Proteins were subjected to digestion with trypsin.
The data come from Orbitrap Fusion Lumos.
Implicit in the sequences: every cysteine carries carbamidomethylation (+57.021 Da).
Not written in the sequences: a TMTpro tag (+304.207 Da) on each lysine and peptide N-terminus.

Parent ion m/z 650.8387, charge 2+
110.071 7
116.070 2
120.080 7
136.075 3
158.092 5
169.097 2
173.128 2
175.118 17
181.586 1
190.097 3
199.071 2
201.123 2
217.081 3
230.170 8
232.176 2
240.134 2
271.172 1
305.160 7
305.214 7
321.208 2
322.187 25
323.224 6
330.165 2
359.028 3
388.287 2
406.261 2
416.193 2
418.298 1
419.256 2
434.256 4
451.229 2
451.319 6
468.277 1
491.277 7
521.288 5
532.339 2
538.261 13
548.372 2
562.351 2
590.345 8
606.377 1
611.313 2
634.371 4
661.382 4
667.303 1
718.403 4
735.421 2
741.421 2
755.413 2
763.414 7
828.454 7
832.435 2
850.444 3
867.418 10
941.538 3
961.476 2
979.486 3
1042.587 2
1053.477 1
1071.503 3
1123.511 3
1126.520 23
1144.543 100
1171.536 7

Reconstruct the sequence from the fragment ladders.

Precursor neutral mass is 1299.663 Da (m/z 650.8387, charge state 2+).

y ions read from the C-terminal end; the starting point is water plus a proton (19.018):
y1 175.118: +156.100 = R
y2 322.187: +147.069 = F
y3 451.229: +129.042 = E
y4 538.261: +87.032 = S
y5 667.303: +129.042 = E
y7 867.418: +200.115 = a mass that would fit L/I + S, or T + V
Intact peptide (MH+) less the final y ion: 433.25 = E with the terminal +304.21

b ions, from the N-terminus, starting at a proton (1.007):
b1 434.256: +433.249 = E with the terminal +304.21
b2 521.288: +87.032 = S
b3 634.371: +113.083 = L/I
b4 763.414: +129.043 = E
b5 850.444: +87.030 = S
b6 979.486: +129.042 = E
From the last b ion to the whole peptide (MH+, less water): 303.17 = a mass that would fit F + R

The spectrum matches ESLESEFR, whose calculated mass is 1299.663 Da. The ladders do not distinguish L from I.

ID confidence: 99%
Marked peaks:
120.080	imm. F
158.092	y1-NH3
175.118	y1
305.160	y2-NH3
305.214	tag ion
322.187	y2
330.165	int. SLE
406.261	a1
434.256	b1
451.229	y3
521.288	b2
538.261	y4
606.377	a3
634.371	b3
667.303	y5
735.421	a4
763.414	b4
832.435	b5-H2O
850.444	b5
867.418	y7
961.476	b6-H2O
979.486	b6